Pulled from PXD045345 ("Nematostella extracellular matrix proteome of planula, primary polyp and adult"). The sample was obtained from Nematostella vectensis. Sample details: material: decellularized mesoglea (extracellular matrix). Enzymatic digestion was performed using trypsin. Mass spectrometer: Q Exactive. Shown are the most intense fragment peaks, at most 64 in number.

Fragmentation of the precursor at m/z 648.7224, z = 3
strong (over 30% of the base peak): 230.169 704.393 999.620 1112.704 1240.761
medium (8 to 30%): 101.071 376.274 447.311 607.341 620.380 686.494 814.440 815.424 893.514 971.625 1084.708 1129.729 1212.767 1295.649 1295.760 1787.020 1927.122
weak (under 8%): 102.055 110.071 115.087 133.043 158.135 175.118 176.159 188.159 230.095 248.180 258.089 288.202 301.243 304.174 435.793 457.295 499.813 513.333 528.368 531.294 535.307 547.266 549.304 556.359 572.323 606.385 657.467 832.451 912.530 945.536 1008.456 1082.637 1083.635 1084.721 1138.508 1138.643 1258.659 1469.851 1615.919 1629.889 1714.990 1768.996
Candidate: [TMT6plex]-VK[TMT6plex]PSEIQPC[Carbamidomethyl]AK[TMT6plex] [99%]
Elemental formula: C78[13C]12H153N18[15N]3O23S | Calculated monoisotopic mass: 1943.1483 Da | Bonds covered: 9 of 10 | Source protein: A disintegrin and metalloproteinase with thrombospondin motifs 9 (NEMVEDRAFT_v1g95408, A7RW19) | Location: 1172-1182 | Organism: Nematostella vectensis | Residues the ladder does not order: P3-S4
Interpreted peaks: 376.27 = y1; 447.31 = y2; 607.34 = y3; 304.17 = y3²⁺; 704.39 = y4; 832.45 = y5; 945.54 = y6; 1258.66 = y9; 1615.92 = y10; 686.49 = b2; 435.79 = b4²⁺; 999.62 = b5; 1112.70 = b6; 1240.76 = b7; 815.42 = y5-NH3; 301.24 = a1; 971.63 = a5; 1084.71 = a6; 1212.77 = a7; 230.10 = int(PC[Carbamidomethyl]-CO); 258.09 = int(PC[Carbamidomethyl]); 101.07 = Q immonium; 102.06 = E immonium; 133.04 = C(cam) immonium; 230.17 = tag ion